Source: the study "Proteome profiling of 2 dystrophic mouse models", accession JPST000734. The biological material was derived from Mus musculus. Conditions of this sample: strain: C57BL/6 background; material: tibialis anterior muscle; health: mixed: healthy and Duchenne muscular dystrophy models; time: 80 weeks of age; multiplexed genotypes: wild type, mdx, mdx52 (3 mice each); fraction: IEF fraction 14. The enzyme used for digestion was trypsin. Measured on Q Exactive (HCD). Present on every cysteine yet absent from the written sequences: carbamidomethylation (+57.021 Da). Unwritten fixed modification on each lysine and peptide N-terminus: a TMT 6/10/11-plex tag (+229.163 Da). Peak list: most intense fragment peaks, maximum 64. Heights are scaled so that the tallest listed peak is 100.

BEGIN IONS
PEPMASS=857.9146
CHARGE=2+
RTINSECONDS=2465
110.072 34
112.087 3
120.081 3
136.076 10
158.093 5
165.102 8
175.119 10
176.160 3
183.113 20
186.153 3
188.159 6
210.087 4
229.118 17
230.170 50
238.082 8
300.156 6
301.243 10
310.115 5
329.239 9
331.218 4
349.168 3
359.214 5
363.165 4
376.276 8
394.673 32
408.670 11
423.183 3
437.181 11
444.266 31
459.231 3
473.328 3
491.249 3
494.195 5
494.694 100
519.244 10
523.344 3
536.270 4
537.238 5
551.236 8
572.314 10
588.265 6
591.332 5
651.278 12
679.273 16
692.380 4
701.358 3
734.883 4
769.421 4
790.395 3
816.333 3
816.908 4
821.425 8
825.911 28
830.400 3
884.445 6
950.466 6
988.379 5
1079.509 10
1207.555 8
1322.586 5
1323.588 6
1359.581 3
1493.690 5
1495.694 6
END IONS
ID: VDFTEEEISNM[Oxidation]R
Conf.: 0.99
Modifications: oxidation on M11
Monoisotopic mass: 1713.8083 Da
Precursor error: +3.7 ppm
Neutral mass: 1713.815 Da
Matched peaks:
112.087 → imm R-NH3
120.081 → imm F
158.093 → y1-NH3
175.119 → y1
230.170 → cleaved tag
301.243 → a1
329.239 → b1
444.266 → b2
459.231 → y4-CH4SO
572.314 → y5-CH4SO
591.332 → b3
692.380 → b4
701.358 → y6-CH4SO
821.425 → b5
825.911 → p-CH4SO 2+
830.400 → y7-CH4SO
950.466 → b6
1079.509 → b7
1207.555 → y10-CH4SO
1322.586 → y11-CH4SO
1323.588 → y11-CH4SO isotope